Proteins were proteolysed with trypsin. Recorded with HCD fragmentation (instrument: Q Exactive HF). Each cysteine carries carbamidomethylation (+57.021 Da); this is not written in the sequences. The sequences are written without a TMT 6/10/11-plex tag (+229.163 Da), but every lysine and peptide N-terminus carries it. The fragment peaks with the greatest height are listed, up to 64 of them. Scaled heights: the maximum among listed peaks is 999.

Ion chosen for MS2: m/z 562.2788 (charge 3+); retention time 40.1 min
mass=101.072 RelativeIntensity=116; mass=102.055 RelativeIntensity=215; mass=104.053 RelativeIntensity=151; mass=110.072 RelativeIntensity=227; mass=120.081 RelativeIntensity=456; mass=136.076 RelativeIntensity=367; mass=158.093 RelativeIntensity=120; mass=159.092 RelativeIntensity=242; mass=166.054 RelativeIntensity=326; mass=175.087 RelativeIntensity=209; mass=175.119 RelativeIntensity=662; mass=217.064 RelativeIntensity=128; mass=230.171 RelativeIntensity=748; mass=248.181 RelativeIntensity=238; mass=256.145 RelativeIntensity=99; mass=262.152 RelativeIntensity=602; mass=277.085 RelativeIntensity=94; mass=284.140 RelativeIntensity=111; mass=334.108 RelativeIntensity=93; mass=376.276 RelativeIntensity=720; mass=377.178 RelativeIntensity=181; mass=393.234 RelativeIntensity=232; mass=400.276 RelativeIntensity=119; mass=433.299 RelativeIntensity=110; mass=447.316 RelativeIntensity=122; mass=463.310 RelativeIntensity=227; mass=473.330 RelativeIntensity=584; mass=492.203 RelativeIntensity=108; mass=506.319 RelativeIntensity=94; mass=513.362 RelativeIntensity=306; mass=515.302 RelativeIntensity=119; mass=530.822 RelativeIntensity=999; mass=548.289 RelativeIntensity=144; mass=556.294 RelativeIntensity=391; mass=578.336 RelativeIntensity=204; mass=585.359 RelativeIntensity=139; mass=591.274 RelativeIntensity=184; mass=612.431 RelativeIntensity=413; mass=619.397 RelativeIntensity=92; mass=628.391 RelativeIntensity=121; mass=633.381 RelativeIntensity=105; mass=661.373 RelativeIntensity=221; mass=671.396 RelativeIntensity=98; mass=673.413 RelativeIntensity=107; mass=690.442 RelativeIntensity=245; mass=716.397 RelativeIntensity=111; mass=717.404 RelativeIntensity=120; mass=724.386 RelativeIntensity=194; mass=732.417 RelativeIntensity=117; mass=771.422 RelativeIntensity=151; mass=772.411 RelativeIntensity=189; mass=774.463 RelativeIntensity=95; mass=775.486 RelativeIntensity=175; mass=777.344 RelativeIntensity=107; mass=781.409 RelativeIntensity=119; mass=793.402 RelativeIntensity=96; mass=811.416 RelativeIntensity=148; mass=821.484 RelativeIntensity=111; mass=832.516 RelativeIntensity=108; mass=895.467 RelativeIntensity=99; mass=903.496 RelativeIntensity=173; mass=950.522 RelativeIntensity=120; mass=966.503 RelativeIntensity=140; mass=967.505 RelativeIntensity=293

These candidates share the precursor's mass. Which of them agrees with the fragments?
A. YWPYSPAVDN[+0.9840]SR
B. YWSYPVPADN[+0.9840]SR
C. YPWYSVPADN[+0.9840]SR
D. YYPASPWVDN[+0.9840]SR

D, YYPASPWVDN[+0.9840]SR. b and y ion matches: 6 for A, 5 for B, 5 for C and 10 for D.

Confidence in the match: 99%
Assignments: 230.171 tag ion, 175.119 y1, 262.152 y2, 556.294 b2, 136.076 imm Y, 159.092 imm W, 393.234 b1, 724.386 b4, 591.274 y5, 377.178 y3, 811.416 b5, 158.093 y1-NH3, 492.203 y4, 777.344 y6, 793.402 b5-H2O